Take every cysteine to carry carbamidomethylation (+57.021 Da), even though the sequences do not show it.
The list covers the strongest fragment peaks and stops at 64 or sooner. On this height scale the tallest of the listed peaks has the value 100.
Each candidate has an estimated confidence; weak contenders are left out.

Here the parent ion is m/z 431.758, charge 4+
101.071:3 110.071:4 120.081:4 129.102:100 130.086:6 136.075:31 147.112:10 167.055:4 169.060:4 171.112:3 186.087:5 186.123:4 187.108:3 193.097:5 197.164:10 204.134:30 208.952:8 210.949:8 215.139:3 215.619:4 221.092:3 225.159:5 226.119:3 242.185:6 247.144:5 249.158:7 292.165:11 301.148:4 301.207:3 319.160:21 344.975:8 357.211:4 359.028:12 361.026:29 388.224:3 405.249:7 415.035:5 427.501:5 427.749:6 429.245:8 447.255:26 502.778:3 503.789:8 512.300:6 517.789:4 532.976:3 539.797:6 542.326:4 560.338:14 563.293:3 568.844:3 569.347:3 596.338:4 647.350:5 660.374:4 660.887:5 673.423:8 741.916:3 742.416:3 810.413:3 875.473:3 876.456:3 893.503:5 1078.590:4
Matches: {"KIYKIGQGYLIKDGK": "almost certain"}
Mods: none; Monoisotopic mass: 1723.0032 Da; Intensity explained: 69%; Bond coverage: 11 of 14; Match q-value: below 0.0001; Source protein: Large ribosomal subunit protein uL3 (RPL3, P39023); Residues: 283-297; Precursor neutral mass: 1723.003 Da; Stretches of unproven order: K1-I2, G6-Q7, G8-Y9
Fragment ions: y1 (147.112) | y2 (204.134) | y3 (319.160) | y4 (447.255) | y5 (560.338) | y6 (673.423) | y8 (893.503) | y10 (1078.590) | y10(2+) (539.797) | y11(2+) (596.338) | y13(2+) (741.916) | b2 (242.185) | b3 (405.249) | y1-H2O (129.102) | y1-NH3 (130.086) | y2-H2O (186.123) | y2-NH3 (187.108) | y3-H2O (301.148) | y4-H2O (429.245) | y4-NH3(2+) (215.619) | y5-H2O (542.326) | y9-NH3(2+) (502.778) | b2-NH3 (225.159) | b3-NH3 (388.224) | b9-NH3(2+) (517.789) | parent-NH3(4+) (427.501) | internal-IG (171.112) | internal-GQ (186.087) | internal-GY-CO (193.097) | internal-GY (221.092) | internal-YK (292.165) | internal-IKD (357.211) | immonium Q (101.071) | immonium Y (136.075) | parent-NH3(4+)+i (427.749) | y13(2+)+i (742.416)

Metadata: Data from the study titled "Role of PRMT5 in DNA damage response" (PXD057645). Sample source (organism): Homo sapiens. Sample details: treatment: untreated. Peptides were generated by digestion with trypsin. Instrument: Orbitrap Exploris 240, HCD.